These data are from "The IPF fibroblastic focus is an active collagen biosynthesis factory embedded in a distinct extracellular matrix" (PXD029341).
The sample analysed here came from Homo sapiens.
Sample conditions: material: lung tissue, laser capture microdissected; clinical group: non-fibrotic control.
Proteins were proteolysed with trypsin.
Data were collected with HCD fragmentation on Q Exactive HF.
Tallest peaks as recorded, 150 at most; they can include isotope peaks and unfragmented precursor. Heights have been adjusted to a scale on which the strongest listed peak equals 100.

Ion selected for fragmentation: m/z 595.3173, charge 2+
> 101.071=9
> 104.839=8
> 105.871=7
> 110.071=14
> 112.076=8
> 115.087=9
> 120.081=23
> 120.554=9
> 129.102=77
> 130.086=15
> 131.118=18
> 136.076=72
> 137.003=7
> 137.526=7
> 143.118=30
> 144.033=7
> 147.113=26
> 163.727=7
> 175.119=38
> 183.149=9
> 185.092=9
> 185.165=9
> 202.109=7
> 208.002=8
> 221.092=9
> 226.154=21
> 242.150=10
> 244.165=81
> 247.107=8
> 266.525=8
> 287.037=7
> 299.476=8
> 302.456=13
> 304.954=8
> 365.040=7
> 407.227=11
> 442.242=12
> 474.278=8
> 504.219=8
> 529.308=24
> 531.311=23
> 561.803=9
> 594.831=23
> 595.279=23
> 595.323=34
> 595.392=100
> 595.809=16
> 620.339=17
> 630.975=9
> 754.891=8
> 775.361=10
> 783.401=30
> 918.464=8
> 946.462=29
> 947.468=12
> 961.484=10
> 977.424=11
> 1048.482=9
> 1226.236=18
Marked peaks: {"147.113": "y1 +K", "244.165": "y2 +P", "407.227": "y3 +Y", "620.339": "b5", "783.401": "b6 +Y", "946.462": "b7 +Y", "129.102": "y1-H2O", "130.086": "y1-NH3", "226.154": "y2-H2O", "918.464": "a7", "101.071": "imm. Q", "136.076": "imm. Y", "947.468": "b7+i"}
What it could be:
  K[Methyl]YVSQYYPK (90%)
PTMs: methylation on K1
Elemental formula: C58H84N12O15
Calculated monoisotopic mass: 1188.6179 Da
Matched intensity: 38%
Bond coverage: 4 of 8
Protein match: Heterochromatin protein 1-binding protein 3 (HP1BP3, Q5SSJ5)
Location: 283-291
Species: Homo sapiens